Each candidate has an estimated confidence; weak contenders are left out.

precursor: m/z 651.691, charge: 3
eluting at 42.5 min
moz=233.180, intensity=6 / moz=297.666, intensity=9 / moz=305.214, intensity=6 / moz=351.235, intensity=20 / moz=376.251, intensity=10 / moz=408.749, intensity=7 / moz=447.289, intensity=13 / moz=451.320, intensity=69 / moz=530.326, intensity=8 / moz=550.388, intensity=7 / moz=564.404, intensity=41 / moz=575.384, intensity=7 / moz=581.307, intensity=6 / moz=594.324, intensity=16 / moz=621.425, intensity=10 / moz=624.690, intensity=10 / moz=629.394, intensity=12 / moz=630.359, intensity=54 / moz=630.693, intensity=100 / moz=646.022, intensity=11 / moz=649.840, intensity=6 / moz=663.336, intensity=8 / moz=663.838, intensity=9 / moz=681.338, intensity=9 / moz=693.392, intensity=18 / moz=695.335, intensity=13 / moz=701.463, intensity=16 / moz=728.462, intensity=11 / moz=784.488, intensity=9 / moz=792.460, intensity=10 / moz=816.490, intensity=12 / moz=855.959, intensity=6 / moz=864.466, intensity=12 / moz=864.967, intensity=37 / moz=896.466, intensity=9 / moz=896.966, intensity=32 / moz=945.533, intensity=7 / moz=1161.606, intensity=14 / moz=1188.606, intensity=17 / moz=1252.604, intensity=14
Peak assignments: y1 451.320, y2 564.404, y3 701.463, y3²⁺ 351.235, y4 816.490, y4²⁺ 408.749, y5 945.533, y7 1161.606, y7²⁺ 581.307, b1 376.251, b2 447.289, b3 594.324, b4 693.392, b5 792.460, b9 1252.604, b10²⁺ 695.335, b3-CH4SO 530.326, b4-CH4SO 629.394, b5-CH4SO 728.462, b9-CH4SO 1188.606, prec-CH4SO³⁺ 630.359, prec-NH3³⁺ 646.022, whole tag 305.214, prec-CH4SO³⁺ iso1 630.693
Candidates, best first:
1. [TMTpro]-AAM[Oxidation]VVSEEDHLK[TMTpro]: 99%
Calculated monoisotopic mass: 1952.0534 Da; Explained intensity: 73%; Bond coverage: 10 of 11; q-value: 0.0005; From protein: Ryanodine receptor 2 (Ryr2, E9Q401); Location: 3329-3340; Observed mass: 1952.051 Da

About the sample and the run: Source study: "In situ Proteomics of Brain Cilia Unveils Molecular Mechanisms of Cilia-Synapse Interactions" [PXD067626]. Source organism: Mus musculus. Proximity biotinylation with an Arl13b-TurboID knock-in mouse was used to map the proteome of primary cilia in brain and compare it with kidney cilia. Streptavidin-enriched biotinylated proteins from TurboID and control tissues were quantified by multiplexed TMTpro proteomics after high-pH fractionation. Sample conditions: extract: streptavidin-enriched biotinylated proteins; fraction: fraction 4. Protein cleavage by trypsin. The fragments were produced by HCD.